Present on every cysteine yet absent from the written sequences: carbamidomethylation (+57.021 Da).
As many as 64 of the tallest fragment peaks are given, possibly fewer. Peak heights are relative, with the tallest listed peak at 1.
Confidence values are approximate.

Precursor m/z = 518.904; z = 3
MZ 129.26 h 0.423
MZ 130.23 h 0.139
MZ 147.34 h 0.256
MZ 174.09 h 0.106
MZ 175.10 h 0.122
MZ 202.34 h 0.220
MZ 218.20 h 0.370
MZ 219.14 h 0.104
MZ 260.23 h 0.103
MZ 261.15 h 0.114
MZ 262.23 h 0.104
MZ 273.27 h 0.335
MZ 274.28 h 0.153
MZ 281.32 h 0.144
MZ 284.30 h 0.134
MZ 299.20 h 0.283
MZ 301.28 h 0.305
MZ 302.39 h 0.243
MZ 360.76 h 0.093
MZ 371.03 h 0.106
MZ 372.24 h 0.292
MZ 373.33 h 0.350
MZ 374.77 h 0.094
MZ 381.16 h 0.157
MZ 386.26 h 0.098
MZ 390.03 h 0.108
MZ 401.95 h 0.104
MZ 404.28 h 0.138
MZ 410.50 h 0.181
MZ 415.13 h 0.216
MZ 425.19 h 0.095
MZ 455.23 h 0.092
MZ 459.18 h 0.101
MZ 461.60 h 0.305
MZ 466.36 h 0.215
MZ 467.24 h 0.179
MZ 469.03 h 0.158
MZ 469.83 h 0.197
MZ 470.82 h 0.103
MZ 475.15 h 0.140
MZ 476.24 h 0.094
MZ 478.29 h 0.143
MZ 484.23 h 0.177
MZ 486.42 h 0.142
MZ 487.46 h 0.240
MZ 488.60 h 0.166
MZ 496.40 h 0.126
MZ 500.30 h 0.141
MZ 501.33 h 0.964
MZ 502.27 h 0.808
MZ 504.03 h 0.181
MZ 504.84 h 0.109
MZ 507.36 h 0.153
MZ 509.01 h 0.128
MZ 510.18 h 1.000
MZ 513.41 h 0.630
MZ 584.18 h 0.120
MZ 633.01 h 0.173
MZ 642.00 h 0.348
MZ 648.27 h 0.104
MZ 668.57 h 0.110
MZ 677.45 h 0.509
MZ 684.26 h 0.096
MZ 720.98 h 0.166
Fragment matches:
677.45 → y(12) 2+
129.26 → y(1)-H2O
642.00 → y(11) 2+
273.27 → b(3)
147.34 → y(1)
202.34 → b(2)
720.98 → y(13) 2+
469.03 → y(8) 2+
284.30 → y(2)
Ranking:
- NSADCATDNPKPHK, probability 99%
Bond coverage: 6 of 13
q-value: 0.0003
Taxon: Mus musculus
Order taken from the database: D4-A6, T7-P12

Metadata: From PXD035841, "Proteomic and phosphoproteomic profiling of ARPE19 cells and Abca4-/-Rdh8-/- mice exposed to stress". The study covers Homo sapiens and Mus musculus. Sample conditions: genotype: Abca4-/-Rdh8-/- double knockout; material: retina. Digest: trypsin. The fragmentation method was HCD, and the measurements were made on Orbitrap Fusion Lumos. Low-resolution MS/MS; allow 0.5 m/z on fragment masses.